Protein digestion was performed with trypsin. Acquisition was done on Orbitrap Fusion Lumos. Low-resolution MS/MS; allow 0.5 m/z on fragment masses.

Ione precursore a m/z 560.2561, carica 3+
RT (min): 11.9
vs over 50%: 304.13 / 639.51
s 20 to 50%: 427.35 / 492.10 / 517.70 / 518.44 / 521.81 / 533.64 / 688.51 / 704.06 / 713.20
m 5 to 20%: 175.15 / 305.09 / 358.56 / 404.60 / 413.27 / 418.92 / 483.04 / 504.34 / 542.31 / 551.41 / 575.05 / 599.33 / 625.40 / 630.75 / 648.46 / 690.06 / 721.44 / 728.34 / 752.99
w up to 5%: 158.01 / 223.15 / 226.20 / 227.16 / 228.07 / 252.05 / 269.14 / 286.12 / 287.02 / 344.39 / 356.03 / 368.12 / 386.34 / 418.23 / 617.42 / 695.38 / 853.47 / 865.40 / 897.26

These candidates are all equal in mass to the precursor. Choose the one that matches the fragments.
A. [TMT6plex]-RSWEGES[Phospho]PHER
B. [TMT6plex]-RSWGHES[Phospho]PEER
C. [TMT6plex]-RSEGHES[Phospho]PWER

B, which is [TMT6plex]-RSWGHES[Phospho]PEER. Matching the b and y ions to the spectrum gives 6 for A, 11 for B and 5 for C.

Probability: 0.99
What each peak is:
175.15,y1
286.12,y2-H2O
304.13,y2
386.34,b1
404.60,y6-H2O 2+
418.23,b5-H2O 2+
427.35,b5 2+
483.04,b6-H2O 2+
492.10,b6 2+
575.05,b8-H3PO4 2+
599.33,y5-H3PO4
639.51,b9-H3PO4 2+
688.51,b9 2+
704.06,b10-H3PO4 2+
728.34,y6-H3PO4
752.99,b10 2+
853.47,b5
865.40,y7-H3PO4